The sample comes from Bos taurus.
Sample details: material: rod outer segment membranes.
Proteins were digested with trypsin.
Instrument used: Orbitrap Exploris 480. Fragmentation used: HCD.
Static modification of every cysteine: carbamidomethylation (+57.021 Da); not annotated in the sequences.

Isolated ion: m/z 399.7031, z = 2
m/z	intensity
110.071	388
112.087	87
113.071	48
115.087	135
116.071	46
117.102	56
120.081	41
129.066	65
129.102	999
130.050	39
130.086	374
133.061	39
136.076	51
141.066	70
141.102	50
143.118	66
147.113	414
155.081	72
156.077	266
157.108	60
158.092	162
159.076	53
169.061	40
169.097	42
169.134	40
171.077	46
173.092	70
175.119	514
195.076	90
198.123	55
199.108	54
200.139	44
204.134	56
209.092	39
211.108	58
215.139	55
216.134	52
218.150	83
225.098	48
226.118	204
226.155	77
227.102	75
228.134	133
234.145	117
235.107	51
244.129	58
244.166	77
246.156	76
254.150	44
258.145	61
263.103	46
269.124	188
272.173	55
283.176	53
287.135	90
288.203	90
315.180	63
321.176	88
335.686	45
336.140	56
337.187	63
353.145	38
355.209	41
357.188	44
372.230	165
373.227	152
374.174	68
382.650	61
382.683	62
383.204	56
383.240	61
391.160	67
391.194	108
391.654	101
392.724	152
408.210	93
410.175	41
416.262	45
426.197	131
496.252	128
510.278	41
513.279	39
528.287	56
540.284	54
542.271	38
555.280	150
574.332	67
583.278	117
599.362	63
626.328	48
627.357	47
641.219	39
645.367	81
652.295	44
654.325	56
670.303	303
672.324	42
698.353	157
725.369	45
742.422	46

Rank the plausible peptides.
KDFSSSK (confidence 99%)

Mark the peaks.
y1-H2O 129.102, y1 147.113, y1-NH3 130.086, y6 670.303, b2-H2O 226.118, y5 555.280, y2 234.145, b3 391.194, y4 408.210, y3 321.176, b2-NH3 227.102, b3-NH3 374.174, b2 244.129, a2 216.134, b6 652.295, imm F 120.081